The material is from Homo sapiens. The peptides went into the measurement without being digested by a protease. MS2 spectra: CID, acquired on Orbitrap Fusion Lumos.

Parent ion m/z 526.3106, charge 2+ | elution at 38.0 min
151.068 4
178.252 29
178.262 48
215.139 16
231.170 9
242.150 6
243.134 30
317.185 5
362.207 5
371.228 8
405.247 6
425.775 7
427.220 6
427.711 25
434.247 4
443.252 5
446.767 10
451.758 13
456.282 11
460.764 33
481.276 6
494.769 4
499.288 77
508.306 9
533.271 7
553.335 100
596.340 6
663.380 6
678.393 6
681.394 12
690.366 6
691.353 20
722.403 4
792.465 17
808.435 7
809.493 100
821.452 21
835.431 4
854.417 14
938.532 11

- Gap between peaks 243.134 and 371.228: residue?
  The peaks are 128.094 apart, matching lysine (K) with residue mass 128.095.

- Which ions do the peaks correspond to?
  231.170 y2 | 456.282 y4 | 553.335 y5 | 681.394 y6 | 809.493 y7 | 405.247 y7^2 | 938.532 y8 | 243.134 b2 | 371.228 b3 | 499.288 b4 | 596.340 b5 | 821.452 b7 | 460.764 b8^2 | 792.465 y7-NH3 | 481.276 b4-H2O | 451.758 b8-H2O^2 | 215.139 a2

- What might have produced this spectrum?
  IEKQPPQVL
Certainty: 99%

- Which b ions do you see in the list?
  b2, b3, b4, b5, b7 and b8.

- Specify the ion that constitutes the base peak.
  The peak at m/z 809.493 is y7: the last 7 residues (KQPPQVL), charge 1+.